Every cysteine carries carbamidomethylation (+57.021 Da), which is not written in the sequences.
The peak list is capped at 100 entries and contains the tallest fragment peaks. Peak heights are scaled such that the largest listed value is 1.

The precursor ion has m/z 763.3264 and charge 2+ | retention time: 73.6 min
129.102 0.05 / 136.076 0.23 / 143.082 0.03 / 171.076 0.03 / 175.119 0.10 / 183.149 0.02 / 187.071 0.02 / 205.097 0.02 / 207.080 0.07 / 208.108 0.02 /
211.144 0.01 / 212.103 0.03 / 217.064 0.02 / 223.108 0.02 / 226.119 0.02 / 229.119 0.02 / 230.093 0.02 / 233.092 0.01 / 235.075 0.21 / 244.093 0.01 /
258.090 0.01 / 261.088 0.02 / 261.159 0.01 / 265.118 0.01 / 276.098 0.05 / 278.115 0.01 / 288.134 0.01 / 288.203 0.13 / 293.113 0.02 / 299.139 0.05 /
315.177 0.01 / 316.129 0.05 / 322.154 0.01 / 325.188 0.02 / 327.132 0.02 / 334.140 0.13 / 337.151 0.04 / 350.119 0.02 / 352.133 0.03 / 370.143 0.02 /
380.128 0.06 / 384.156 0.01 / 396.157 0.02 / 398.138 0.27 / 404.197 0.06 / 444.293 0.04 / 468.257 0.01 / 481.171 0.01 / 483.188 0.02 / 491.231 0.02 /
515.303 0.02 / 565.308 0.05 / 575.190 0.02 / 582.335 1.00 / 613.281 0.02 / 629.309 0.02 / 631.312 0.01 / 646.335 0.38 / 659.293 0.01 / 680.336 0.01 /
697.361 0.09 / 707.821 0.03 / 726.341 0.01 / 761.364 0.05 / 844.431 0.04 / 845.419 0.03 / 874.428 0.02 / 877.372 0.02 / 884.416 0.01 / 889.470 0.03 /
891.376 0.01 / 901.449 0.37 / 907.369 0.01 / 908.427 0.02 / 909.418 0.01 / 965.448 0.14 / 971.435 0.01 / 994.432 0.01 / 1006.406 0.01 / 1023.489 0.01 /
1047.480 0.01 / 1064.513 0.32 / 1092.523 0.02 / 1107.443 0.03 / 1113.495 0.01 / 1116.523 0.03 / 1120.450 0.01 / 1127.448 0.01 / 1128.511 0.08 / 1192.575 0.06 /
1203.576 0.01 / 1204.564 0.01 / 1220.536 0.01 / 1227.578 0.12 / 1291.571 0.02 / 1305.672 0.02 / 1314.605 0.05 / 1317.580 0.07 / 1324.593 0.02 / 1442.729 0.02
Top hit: M(ox)SYYGFDPNLM(ox)R
ID confidence: near certain, 99%
Could also be: none close
Mods: oxidation on M1 and oxidation on M11
Chemical formula: C67H96N16O21S2
Precursor error: +0.3 ppm
Backbone bonds with an ion: 8 of 11
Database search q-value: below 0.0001
From protein: Protein FAM154B (g.17427, A0A1B6FNK7)
Precursor neutral mass: 1524.638 Da
Order taken from the database: M1-S2, P8-L10
Peak assignments: 136.076 Imm-Y, 171.076 b2-CH4SO, 175.119 y1, 207.080 a2, 217.064 b2-H2O, 235.075 b2, 322.154 y2, 325.188 PNL internal, 327.132 DPN internal, 334.140 b3-CH4SO, 370.143 a3, 380.128 b3-H2O, 384.156 YYG internal, 398.138 b3, 483.188 YGFD internal, 582.335 y5-CH4SO, 629.309 y5-NH3, 646.335 y5, 697.361 y6-CH4SO, 761.364 y6, 844.431 y7-CH4SO, 901.449 y8-CH4SO, 908.427 y7, 965.448 y8, 1064.513 y9-CH4SO, 1128.511 y9, 1227.578 y10-CH4SO, 1291.571 y10, 1314.605 y11-CH4SO

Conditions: Conditions of this sample: organism: Cuerna striata; material: spermatostyles (pooled from several males); extract: SDS-PAGE gel slice, in-gel tryptic digest; fraction: gel slice 3. For digestion, trypsin was used. Source instrument: Orbitrap Fusion Lumos.